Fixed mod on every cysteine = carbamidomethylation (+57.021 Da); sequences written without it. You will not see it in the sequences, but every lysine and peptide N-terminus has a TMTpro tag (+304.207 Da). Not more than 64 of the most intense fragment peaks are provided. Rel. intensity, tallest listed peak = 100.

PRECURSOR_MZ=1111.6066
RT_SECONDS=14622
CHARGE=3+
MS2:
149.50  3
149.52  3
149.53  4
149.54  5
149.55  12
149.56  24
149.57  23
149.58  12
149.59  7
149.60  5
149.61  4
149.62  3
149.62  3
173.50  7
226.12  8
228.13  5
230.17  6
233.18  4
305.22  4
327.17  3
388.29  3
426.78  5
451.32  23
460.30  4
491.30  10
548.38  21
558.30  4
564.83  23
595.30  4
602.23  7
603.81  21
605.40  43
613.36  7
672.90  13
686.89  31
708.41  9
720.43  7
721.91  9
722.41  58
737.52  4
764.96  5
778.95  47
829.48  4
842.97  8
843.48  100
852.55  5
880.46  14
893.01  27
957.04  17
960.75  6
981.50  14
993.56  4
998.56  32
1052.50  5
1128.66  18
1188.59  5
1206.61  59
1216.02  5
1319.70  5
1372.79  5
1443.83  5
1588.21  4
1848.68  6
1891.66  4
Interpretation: KDEFPFALEVQTLPQTCDGPK - 0.99
Precursor mass error: +1.1 ppm | Bond coverage: 19 of 20 | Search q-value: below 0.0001
Fragment ions: 226.12 [int(PQ)], 228.13 [int(VQ)], 305.22 [cleaved tag], 327.17 [int(PQT)], 426.78 [b2(2+)], 451.32 [y1], 491.30 [b3(2+)], 548.38 [y2], 558.30 [int(PFALE)], 564.83 [b4(2+)], 595.30 [y8-NH3(2+)], 602.23 [int(PQTCD)], 603.81 [y8(2+)], 605.40 [y3], 613.36 [b5(2+)], 686.89 [b6(2+)], 720.43 [y4], 722.41 [b7(2+)], 737.52 [b1], 778.95 [b8(2+)], 843.48 [b9(2+)], 852.55 [b2], 880.46 [y5], 893.01 [b10(2+)], 957.04 [b11(2+)], 981.50 [y6], 998.56 [b12-H2O(2+)], 1128.66 [b4], 1188.59 [y8-H2O], 1206.61 [y8], 1319.70 [y9], 1372.79 [b6], 1443.83 [b7]

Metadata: Sample origin: Mus musculus. Digestion enzyme: trypsin. Precursors were fragmented using HCD; instrument: Orbitrap Fusion.